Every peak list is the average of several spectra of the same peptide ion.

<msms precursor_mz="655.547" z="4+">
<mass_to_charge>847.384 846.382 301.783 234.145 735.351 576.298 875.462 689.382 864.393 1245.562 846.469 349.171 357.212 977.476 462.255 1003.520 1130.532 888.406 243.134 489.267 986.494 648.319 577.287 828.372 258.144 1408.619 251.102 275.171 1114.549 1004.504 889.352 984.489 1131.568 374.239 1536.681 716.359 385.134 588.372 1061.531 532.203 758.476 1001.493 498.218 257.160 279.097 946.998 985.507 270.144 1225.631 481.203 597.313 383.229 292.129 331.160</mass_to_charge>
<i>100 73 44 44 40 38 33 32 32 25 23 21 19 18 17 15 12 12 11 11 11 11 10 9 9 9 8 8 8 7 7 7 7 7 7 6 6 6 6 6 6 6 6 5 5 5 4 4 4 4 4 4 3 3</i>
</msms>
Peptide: KVEPFDGDLEDY[+79.9663]QQWLSDVQK
Assignment confidence: 99%
Elemental formula: C114H168N27O42P; Calculated monoisotopic mass: 2618.1578 Da; Backbone bonds with an ion: 14 of 20; Protein: Probable ATP-binding protein YheS (yheS, P63389); Order not fixed by the main ion series: K1-E3, P4-D6, G7-D8, Q20-K21
Labelled peaks:
257.160,y2-H2O
258.144,y2-NH3
275.171,y2
357.212,b3
374.239,y3
489.267,y4
532.203,int(PFDGD)
576.298,y5
689.382,y6
716.359,b6
875.462,y7
888.406,b8
985.507,y8-H2O
986.494,y8-NH3
1001.493,b9
1003.520,y8
1114.549,y9-NH3
1130.532,b10
1131.568,y9
1245.562,b11

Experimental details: Source organism: Escherichia coli. Which fragmentation method? HCD.